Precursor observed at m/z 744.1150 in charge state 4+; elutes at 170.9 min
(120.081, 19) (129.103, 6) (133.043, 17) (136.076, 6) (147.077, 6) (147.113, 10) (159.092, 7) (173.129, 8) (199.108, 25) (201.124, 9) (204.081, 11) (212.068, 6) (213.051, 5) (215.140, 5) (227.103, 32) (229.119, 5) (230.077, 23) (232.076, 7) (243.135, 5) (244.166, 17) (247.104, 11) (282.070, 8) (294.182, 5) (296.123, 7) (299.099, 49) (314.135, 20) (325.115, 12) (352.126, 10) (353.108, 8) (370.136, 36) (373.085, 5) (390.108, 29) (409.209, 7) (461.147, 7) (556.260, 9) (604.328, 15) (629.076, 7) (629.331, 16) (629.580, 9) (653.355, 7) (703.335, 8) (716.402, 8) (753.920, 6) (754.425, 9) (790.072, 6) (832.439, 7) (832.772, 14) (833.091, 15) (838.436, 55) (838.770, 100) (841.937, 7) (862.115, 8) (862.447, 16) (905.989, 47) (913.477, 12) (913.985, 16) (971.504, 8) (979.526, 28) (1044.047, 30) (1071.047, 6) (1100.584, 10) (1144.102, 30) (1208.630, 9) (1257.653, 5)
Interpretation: DNC(+57.02)APESIEFPVSEARVLEDRPLSDK (probable)
Modifications: carbamidomethylation on C3
Theoretical neutral mass: 2972.4186 Da
Share of listed intensity explained: 54%
Protein: Integrin beta-3 (ITGB3, P05106)
Residues: 73-98
Residues the ladder does not order: D1-N2, P11-D25
What each peak is:
(120.081, 19)(Imm-F) (129.103, 6)(y1-H2O) (133.043, 17)(Imm-C(cam)) (136.076, 6)(none) (147.077, 6)(none) (147.113, 10)(y1) (159.092, 7)(none) (173.129, 8)(none) (199.108, 25)(none) (201.124, 9)(none) (204.081, 11)(none) (212.068, 6)(b2-H2O) (213.051, 5)(b2-NH3) (215.140, 5)(none) (227.103, 32)(none) (229.119, 5)(none) (230.077, 23)(b2) (232.076, 7)(none) (243.135, 5)(none) (244.166, 17)(none) (247.104, 11)(none) (282.070, 8)(none) (294.182, 5)(none) (296.123, 7)(int PES-H2O) (299.099, 49)(none) (314.135, 20)(int PES) (325.115, 12)(none) (352.126, 10)(none) (353.108, 8)(none) (370.136, 36)(none) (373.085, 5)(b3-NH3) (390.108, 29)(b3) (409.209, 7)(none) (461.147, 7)(b4) (556.260, 9)(int PESIE) (604.328, 15)(y16³⁺) (629.076, 7)(none) (629.331, 16)(none) (629.580, 9)(none) (653.355, 7)(y17³⁺) (703.335, 8)(int PESIEF) (716.402, 8)(none) (753.920, 6)(none) (754.425, 9)(none) (790.072, 6)(none) (832.439, 7)(none) (832.772, 14)(none) (833.091, 15)(none) (838.436, 55)(y22³⁺) (838.770, 100)(y22³⁺ isotope) (841.937, 7)(none) (862.115, 8)(y23³⁺) (862.447, 16)(y23³⁺ isotope) (905.989, 47)(y16²⁺) (913.477, 12)(none) (913.985, 16)(none) (971.504, 8)(none) (979.526, 28)(y17²⁺) (1044.047, 30)(y18²⁺) (1071.047, 6)(none) (1100.584, 10)(y19²⁺) (1144.102, 30)(y20²⁺) (1208.630, 9)(y21²⁺) (1257.653, 5)(none)

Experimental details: The biological source of the sample is Homo sapiens. Recorded for this sample: material: colorectal tissue, microdissected cells (FFPE); clinical group: adenoma. Protease used: trypsin. Ions fragmented via HCD.